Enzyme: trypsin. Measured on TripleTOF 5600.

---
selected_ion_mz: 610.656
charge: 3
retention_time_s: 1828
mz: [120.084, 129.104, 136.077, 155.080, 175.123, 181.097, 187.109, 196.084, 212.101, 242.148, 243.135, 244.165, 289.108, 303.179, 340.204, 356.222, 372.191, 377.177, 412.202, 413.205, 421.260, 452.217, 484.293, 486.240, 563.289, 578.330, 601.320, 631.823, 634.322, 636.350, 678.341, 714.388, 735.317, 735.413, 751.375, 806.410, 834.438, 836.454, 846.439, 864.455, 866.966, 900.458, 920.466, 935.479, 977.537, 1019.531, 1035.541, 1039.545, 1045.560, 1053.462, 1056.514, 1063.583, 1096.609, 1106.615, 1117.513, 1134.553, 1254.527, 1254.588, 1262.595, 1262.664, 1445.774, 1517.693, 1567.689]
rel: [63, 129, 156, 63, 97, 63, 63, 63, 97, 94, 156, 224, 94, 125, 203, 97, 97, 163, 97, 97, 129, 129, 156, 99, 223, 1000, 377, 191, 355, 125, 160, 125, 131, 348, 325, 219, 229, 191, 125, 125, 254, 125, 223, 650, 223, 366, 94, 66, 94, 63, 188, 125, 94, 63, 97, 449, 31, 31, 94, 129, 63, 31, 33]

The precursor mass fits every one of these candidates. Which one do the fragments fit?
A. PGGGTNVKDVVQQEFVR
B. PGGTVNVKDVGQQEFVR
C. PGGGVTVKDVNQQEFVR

Candidate C.

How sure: confident
Assigned peaks: y9 = 1134.553, y8 = 1019.531, y16^2 = 866.966, y7 = 920.466, y6 = 806.410, y10^2 = 631.823, y10 = 1262.664, y3 = 421.260, y7-17^2 = 452.217, b3 = 212.101, y9-17 = 1117.513, b2 = 155.080